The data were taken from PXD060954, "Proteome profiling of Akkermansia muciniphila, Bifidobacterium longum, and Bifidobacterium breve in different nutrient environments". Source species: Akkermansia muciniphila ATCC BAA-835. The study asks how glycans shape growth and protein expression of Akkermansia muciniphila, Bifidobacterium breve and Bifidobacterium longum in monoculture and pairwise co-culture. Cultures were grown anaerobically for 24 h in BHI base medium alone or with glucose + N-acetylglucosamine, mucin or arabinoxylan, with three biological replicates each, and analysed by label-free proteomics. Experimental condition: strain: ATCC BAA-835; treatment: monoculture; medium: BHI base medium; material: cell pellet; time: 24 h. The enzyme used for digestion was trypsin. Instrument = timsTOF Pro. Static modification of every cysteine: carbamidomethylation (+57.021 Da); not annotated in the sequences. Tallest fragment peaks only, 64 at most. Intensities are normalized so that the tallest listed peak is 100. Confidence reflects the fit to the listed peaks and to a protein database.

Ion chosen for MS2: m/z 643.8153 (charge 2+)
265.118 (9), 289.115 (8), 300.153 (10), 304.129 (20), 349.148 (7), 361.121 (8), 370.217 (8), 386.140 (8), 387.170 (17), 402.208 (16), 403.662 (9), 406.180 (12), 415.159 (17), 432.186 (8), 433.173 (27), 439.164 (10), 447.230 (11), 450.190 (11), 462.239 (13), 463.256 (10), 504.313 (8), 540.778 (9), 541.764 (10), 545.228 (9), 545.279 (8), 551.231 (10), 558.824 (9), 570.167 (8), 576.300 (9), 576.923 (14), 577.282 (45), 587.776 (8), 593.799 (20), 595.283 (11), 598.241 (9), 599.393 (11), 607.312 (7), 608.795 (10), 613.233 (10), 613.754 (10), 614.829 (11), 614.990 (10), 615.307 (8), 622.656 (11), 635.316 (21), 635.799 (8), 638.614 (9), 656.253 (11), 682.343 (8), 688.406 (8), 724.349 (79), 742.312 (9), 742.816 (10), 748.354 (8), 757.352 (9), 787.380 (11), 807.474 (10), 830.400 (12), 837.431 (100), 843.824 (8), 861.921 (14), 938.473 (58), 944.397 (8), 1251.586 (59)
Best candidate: ANYTLFDLSDK (prob. 99%)
Chemical formula: C58H87N13O20 | Calculated mass: 1285.6190 Da | Mass error: -2.3 ppm | Taxon: Akkermansia muciniphila | Neutral mass: 1285.616 Da
Identified fragments:
mz,ion
837.43,y7
724.35,y6
938.47,b8
577.28,y5
433.17,b4-NH3
450.19,b4
432.19,b4-H2O
545.28,b5-H2O
349.15,b3